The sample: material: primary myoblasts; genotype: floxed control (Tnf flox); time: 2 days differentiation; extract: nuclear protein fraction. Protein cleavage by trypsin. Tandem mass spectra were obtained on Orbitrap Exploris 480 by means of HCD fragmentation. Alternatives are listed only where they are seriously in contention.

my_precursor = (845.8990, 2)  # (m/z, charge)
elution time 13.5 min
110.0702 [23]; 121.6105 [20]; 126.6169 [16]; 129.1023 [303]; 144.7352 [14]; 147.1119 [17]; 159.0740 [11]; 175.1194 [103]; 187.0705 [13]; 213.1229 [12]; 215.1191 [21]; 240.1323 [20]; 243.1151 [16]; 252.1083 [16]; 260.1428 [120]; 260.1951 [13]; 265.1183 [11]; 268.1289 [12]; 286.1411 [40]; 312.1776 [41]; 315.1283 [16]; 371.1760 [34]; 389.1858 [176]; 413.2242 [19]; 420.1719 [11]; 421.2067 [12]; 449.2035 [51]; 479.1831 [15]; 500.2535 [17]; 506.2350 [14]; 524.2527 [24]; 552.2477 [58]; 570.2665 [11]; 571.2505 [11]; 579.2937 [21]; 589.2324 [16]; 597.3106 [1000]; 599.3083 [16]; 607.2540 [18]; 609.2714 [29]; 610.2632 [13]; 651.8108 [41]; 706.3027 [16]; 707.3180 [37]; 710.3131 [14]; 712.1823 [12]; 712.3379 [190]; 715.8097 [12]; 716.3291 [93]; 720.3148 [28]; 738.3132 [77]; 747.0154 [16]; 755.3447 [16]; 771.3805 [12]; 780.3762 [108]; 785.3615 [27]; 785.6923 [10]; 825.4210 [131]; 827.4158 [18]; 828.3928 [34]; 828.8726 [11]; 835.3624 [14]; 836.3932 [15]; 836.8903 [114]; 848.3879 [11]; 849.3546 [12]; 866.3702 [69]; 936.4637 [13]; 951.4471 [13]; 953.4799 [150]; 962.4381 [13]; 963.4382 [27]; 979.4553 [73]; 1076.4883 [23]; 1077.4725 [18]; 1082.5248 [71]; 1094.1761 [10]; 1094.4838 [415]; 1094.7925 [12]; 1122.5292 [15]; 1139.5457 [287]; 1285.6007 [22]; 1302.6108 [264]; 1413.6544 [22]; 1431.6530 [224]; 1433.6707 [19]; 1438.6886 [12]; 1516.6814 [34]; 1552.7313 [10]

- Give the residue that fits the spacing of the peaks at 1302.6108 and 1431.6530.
  The separation is 129.0422, consistent with glutamate (E) at residue mass 129.0426.

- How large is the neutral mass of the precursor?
  Neutral mass: 1689.783 Da; formula: (m/z − 1.00728) × 2.

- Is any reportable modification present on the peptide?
  No, there is none to report.

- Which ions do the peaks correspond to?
  175.1194 (y1 +R); 312.1776 (y2 +H); 413.2242 (y3 +T); 500.2535 (y4 +S); 597.3106 (y5 +P); 712.3379 (y6 +D); 825.4210 (y7 +I); 953.4799 (y8 +Q); 1082.5248 (y9 +E); 1139.5457 (y10 +G); 1302.6108 (y11 +Y); 651.8108 (y11²⁺); 1431.6530 (y12 +E); 716.3291 (y12²⁺); 780.3762 (y13²⁺ +K); 260.1428 (b2 +MK); 389.1858 (b3 +E); 552.2477 (b4 +Y); 609.2714 (b5 +G); 738.3132 (b6 +E); 866.3702 (b7 +Q); 979.4553 (b8 +I); 1094.4838 (b9 +D); 1516.6814 (b13); 707.3180 (y12-H2O²⁺); 243.1151 (b2-NH3); 371.1760 (b3-H2O); 962.4381 (b8-NH3); 524.2527 (a4); 710.3131 (a6); 836.8903 (p-H2O²⁺); 187.0705 (internal GE); 268.1289 (internal PST-H2O); 286.1411 (internal PST); 315.1283 (internal GEQ); 421.2067 (internal KEY); 110.0702 (immonium H)

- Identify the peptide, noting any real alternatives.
  MKEYGEQIDPSTHR [near certain]